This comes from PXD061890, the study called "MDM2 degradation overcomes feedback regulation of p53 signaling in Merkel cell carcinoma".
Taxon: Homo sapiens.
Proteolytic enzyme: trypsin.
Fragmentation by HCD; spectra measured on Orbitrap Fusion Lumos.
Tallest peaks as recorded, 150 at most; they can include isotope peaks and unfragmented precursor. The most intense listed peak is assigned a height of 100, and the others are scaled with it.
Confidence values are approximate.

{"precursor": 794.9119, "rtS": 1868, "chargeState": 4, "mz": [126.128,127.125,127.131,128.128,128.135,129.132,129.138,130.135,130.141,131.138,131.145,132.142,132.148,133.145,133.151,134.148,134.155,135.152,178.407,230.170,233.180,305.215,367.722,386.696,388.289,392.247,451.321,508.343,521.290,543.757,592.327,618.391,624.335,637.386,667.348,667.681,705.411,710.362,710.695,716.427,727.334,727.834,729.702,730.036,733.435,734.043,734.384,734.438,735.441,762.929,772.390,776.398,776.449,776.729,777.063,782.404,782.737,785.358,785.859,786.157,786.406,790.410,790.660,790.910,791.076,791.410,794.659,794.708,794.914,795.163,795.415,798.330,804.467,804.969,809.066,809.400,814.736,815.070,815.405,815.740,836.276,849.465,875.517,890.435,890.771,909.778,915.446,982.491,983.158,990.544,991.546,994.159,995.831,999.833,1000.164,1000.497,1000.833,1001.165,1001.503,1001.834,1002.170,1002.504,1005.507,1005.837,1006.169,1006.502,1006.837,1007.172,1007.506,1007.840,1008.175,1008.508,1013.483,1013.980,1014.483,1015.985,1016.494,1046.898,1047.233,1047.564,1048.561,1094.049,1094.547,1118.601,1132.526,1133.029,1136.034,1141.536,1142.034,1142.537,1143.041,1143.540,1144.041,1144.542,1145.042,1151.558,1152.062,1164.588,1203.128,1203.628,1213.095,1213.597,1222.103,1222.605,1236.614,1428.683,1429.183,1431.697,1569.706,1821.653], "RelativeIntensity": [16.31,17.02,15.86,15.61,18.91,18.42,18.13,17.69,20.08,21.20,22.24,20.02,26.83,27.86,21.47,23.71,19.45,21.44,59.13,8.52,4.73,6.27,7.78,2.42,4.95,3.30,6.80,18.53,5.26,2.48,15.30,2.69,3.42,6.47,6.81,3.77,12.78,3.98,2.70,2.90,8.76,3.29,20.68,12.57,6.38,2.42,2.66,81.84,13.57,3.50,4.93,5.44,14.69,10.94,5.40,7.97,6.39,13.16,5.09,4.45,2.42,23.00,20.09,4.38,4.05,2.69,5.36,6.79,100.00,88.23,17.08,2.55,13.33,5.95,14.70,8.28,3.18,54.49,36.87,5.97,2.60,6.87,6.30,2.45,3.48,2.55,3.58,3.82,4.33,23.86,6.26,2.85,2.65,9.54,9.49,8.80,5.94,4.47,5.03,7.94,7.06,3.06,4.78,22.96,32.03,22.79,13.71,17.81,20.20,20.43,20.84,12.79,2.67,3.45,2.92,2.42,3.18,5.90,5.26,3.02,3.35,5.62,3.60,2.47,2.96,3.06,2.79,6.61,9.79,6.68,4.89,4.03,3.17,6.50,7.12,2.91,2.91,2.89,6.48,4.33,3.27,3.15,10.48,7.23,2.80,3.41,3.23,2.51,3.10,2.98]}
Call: [+304.2071]-SEALAVDGAGK[+304.2071]PGAEEAQDPEGK[+304.2071], carrying a calcium ion in place of two protons (+37.947 Da) at an undetermined site (probable)
Source protein: Chromogranin-A (CHGA, P10645)
Residues: 272-294
Organism: Homo sapiens
Peak labels:
451.32 → y1
508.34 → y2
637.39 → y3
734.44 → y4
367.72 → y4++
849.47 → y5
1048.56 → y7
1569.71 → y12
785.36 → y12++
1094.05 → y16++
729.70 → y16+++
1151.56 → y17++
1236.61 → y19++
392.25 → b1
521.29 → b2
592.33 → b3
705.41 → b4
776.45 → b5
875.52 → b6
990.54 → b7
1118.60 → b9
804.47 → b11++
1164.59 → b18++
1222.10 → b19++
716.43 → y4-H2O
1213.10 → b19-H2O++
790.41 → prec-H2O++++
790.66 → prec-NH3++++
794.91 → prec++++
618.39 → int. GAGK[+304.2071]
305.22 → whole tag
126.13 → tag reporter
127.13 → tag reporter
127.13 → tag reporter
128.13 → tag reporter
128.14 → tag reporter
129.13 → tag reporter
129.14 → tag reporter
130.14 → tag reporter
130.14 → tag reporter
131.14 → tag reporter
131.15 → tag reporter
132.14 → tag reporter
132.15 → tag reporter
133.15 → tag reporter
133.15 → tag reporter
134.15 → tag reporter
134.16 → tag reporter
135.15 → tag reporter
730.04 → y16+++ 13C
735.44 → y4 13C
785.86 → y12++ 13C
790.91 → prec-NH3++++ 13C
795.16 → prec++++ 13C
795.42 → prec++++ 13C2
804.97 → b11++ 13C
991.55 → b7 13C
1094.55 → y16++ 13C
1152.06 → y17++ 13C
1213.60 → b19-H2O++ 13C
1222.61 → b19++ 13C